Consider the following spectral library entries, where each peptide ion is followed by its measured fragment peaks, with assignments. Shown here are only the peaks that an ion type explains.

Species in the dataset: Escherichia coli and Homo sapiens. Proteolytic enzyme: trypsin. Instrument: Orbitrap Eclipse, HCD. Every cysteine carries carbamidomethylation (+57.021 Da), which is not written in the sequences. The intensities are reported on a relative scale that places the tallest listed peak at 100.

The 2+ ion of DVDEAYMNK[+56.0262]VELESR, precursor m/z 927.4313
{136.075, 16} = immonium Y
{175.119, 14} = y1
{187.107, 38} = a2
{201.087, 4} = internal-EA
{215.102, 22} = b2
{215.139, 11} = internal-EL-CO
{217.082, 8} = internal-ES
{243.134, 5} = internal-EL
{245.077, 39} = internal-DE
{262.151, 37} = y2
{298.103, 5} = internal-DEA-H2O
{299.171, 8} = internal-NK[+56.0262]
{316.114, 45} = internal-DEA
{330.130, 27} = b3
{391.193, 23} = y3
{430.212, 6} = internal-MNK[+56.0262]
{431.178, 4} = a4
{459.172, 20} = b4
{479.178, 5} = internal-DEAY
{502.215, 5} = a5
{504.278, 28} = y4
{512.199, 5} = b5-H2O
{530.210, 22} = b5
{615.310, 5} = y5-H2O
{633.320, 43} = y5
{693.273, 10} = b6
{732.388, 40} = y6
{916.509, 26} = y7
{1013.528, 9} = y8-NH3
{1030.552, 72} = y8
{1122.479, 7} = b9
{1144.567, 6} = y9-NH3
{1161.592, 99} = y9
{1307.632, 8} = y10-NH3
{1324.655, 100} = y10
{1395.692, 46} = y11
{1524.732, 6} = y12
{1639.759, 11} = y13
Match confidence: 90%

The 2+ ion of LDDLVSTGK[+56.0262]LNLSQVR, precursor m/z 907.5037
{175.118, 19} = y1
{201.123, 9} = a2
{213.160, 5} = internal-LV
{229.118, 11} = b2
{242.150, 5} = internal-GK[+56.0262]
{328.186, 5} = internal-DLV
{344.145, 54} = b3
{402.245, 4} = y3
{429.234, 16} = a4
{443.214, 12} = internal-DDLV
{457.229, 16} = b4
{489.278, 14} = y4
{602.362, 6} = y5
{716.405, 15} = y6
{829.488, 17} = y7
{1013.611, 6} = y8
{1070.631, 33} = y9
{1171.677, 23} = y10
{1240.701, 4} = y11-H2O
{1258.710, 100} = y11
{1357.780, 25} = y12
Match confidence: 90%